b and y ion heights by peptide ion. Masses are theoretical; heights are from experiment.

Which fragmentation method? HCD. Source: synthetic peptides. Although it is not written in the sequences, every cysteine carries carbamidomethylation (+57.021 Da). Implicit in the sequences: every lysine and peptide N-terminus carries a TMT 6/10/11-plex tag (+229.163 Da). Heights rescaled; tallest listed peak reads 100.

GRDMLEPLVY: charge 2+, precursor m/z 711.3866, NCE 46
182.081	24	y1
281.150	10	y2
287.192	7	b1
401.726	23	b5(2+)
443.293	19	b2
466.247	70	b6(2+)
514.773	100	b7(2+)
558.320	34	b3
571.315	4	b8(2+)
620.329	6	y5
689.360	29	b4
802.444	23	b5
931.487	59	b6
1028.540	9	b7

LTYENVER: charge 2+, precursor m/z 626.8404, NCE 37
175.119	82	y1
304.162	7	y2
343.254	32	b1
403.230	4	y3
444.302	27	b2
517.273	34	y4
607.365	35	b3
646.315	9	y5
736.408	68	b4
809.379	22	y6
850.451	100	b5
910.427	59	y7
949.519	26	b6
1078.562	31	b7

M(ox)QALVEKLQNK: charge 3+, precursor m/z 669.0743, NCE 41
376.276	75	y1
377.206	15	b1
490.319	94	y2
505.264	13	b2
544.863	63	y5(2+)
576.301	13	b3
609.385	40	y6(2+)
618.377	100	y3
637.881	5	b7(2+)
658.919	37	y7(2+)
689.385	14	b4
715.461	41	y8(2+)
731.461	82	y4
750.979	59	y9(2+)
758.452	5	b9(2+)
788.454	9	b5
815.009	54	y10(2+)
1088.719	18	y5
1217.762	24	y6
1316.830	20	y7
1429.914	10	y8
1629.940	31	b10

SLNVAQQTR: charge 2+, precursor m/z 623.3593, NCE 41
175.119	100	y1
276.167	11	y2
317.202	39	b1
404.225	10	y3
430.286	18	b2
532.284	8	y4
544.329	87	b3
603.321	18	y5
643.398	56	b4
702.389	12	y6
714.435	45	b5
816.432	19	y7
842.493	21	b6
929.516	15	y8

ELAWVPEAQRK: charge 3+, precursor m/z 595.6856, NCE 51
359.213	82	b1
366.240	5	y4(2+)
376.276	34	y1
472.297	81	b2
479.288	7	y6(2+)
543.334	100	b3
729.413	20	b4
731.473	5	y4
828.482	5	b5
957.568	16	y6
1056.636	2	y7
1242.716	2	y8

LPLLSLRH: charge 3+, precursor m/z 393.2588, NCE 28
156.077	8	y1
213.135	1	y3(2+)
256.651	7	y4(2+)
312.178	4	y2
313.193	6	y5(2+)
343.254	79	b1
418.261	1	y7(2+)
425.262	12	y3
440.307	8	b2
511.850	7	b7(2+)
512.294	97	y4
553.391	100	b3
625.378	40	y5
666.475	7	b4
738.462	3	y6
753.507	2	b5

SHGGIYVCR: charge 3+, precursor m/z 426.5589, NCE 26
175.119	7	y1
217.613	2	y3(2+)
227.634	33	b2(2+)
256.145	30	b3(2+)
284.656	76	b4(2+)
299.144	10	y4(2+)
335.150	17	y2
341.198	29	b5(2+)
422.729	11	b6(2+)
434.218	44	y3
454.261	15	b2
511.283	6	b3
568.304	42	b4
597.281	100	y4
681.388	14	b5
710.365	12	y5
767.387	14	y6
824.408	17	y7